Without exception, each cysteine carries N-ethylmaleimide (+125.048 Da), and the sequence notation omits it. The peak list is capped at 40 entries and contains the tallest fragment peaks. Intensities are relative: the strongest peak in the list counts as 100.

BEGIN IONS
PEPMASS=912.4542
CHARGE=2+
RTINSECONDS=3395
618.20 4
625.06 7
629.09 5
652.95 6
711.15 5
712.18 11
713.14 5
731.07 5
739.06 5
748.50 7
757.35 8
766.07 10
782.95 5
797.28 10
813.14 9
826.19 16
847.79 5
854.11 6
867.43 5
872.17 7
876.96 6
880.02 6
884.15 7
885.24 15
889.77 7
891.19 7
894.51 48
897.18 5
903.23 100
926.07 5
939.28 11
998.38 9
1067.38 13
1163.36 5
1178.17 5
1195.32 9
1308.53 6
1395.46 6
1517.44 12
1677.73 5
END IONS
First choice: VLDTSLQQINSDYEAK
Estimated confidence: 99%
Other contenders: -
Mods: none
Formula: C78H126N20O30
Precursor error: -0.6 ppm
Matched intensity: 56%
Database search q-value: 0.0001
Peak identities:
y5: 625.06
y6: 712.18
y7: 826.19
y8: 939.28
y9: 1067.38
y10: 1195.32
y11: 1308.53
y12: 1395.46
b6: 629.09
b7: 757.35
b8: 885.24
b9: 998.38
b15: 1677.73
y14-H2O²⁺: 797.28
b8-H2O: 867.43
p-H2O²⁺: 903.23
y6 13C: 713.14

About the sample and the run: The digest was prepared with trypsin. Instrument: Orbitrap Fusion Lumos, CID. Fragment tolerance: 0.5 m/z.